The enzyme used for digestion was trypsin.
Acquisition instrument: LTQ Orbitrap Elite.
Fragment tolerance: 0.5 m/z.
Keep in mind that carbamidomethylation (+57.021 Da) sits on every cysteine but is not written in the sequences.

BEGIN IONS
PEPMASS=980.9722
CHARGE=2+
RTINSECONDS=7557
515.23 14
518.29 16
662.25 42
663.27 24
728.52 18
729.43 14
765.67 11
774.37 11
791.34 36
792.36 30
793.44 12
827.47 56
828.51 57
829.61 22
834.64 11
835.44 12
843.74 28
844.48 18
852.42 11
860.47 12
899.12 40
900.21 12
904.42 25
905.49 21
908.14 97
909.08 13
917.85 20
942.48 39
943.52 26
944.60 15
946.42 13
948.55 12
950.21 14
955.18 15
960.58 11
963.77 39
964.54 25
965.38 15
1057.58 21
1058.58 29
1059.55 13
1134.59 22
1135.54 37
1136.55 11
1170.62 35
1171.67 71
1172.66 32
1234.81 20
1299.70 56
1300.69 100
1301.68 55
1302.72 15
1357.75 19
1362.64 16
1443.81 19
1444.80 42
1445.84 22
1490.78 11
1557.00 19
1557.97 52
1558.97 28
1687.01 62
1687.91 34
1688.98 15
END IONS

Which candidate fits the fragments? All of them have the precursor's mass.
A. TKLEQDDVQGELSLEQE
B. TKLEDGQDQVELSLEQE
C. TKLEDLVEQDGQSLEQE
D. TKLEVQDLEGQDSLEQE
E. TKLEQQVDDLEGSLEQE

E, namely TKLEQQVDDLEGSLEQE. Compare the matched b and y ions: 6 for A, 5 for B, 6 for C, 5 for D and 14 for E.

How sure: 99%
Annotated peaks: {"827.47": "b7", "1299.70": "b11", "662.25": "y6", "942.48": "b8", "791.34": "y7", "1170.62": "b10", "943.52": "b8 13C", "904.42": "y8", "1134.59": "y10", "1057.58": "b9", "1443.81": "b13", "728.52": "b6", "518.29": "y4", "774.37": "y7-NH3"}